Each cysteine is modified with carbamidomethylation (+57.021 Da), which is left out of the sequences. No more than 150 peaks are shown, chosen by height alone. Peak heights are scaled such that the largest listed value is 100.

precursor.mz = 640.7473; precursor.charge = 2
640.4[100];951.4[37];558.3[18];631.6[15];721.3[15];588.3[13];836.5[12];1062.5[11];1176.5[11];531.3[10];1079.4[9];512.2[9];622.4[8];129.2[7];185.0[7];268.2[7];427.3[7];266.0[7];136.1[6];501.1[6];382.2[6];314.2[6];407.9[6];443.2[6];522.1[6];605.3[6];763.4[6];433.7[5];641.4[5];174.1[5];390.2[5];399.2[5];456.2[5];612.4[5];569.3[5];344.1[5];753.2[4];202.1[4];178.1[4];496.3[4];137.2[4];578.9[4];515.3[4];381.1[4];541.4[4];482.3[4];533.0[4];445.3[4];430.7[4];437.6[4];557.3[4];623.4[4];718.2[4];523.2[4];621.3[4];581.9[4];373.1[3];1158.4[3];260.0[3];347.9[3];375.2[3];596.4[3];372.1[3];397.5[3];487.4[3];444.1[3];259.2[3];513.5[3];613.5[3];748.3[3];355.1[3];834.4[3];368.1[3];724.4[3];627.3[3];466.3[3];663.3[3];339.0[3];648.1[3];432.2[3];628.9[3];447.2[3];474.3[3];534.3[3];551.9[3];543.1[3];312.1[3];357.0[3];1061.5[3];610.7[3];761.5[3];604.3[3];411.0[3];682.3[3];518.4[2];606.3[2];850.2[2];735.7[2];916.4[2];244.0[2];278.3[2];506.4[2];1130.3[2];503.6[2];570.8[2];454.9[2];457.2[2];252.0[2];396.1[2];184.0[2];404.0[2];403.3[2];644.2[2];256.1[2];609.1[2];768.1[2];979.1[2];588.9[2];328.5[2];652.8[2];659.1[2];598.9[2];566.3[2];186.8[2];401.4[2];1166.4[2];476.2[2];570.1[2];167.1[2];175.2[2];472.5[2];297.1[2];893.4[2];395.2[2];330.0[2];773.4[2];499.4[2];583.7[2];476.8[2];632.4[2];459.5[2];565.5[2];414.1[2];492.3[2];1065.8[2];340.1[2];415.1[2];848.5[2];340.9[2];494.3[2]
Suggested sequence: NSQDDYDEER[+10.0083] [99%]
Mods: a heavy SILAC label on R10 | Elemental formula: C43[13C]6H71N11[15N]4O25 | Error: -2.2 ppm | Share of listed intensity explained: 22% | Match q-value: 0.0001
Fragment ions:
314.2,y2
443.2,y3
558.3,y4
721.3,y5
836.5,y6
951.4,y7
1079.4,y8
1166.4,y9
202.1,b2
445.3,b4
297.1,y2-NH3
1061.5,y8-H2O
184.0,b2-H2O
312.1,b3-H2O
427.3,b4-H2O
174.1,a2
631.6,precursor-H2O²⁺
136.1,immonium Y

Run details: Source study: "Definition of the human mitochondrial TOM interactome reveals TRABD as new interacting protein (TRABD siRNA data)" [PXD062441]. The specimen is from Homo sapiens. The study maps the human mitochondrial TOM complex interactome and identifies TRABD as a new interactor. In this dataset, HEK293 cells were treated with TRABD siRNA or non-targeting siRNA, SILAC labelled, and lysates were mixed to measure the effect of TRABD knockdown on the cellular proteome, in four biological replicates with a label switch. The proteins underwent trypsin digestion. Spectra were recorded on Orbitrap Ascend using HCD fragmentation. Fragments were measured at unit resolution, so match them within 0.5 m/z.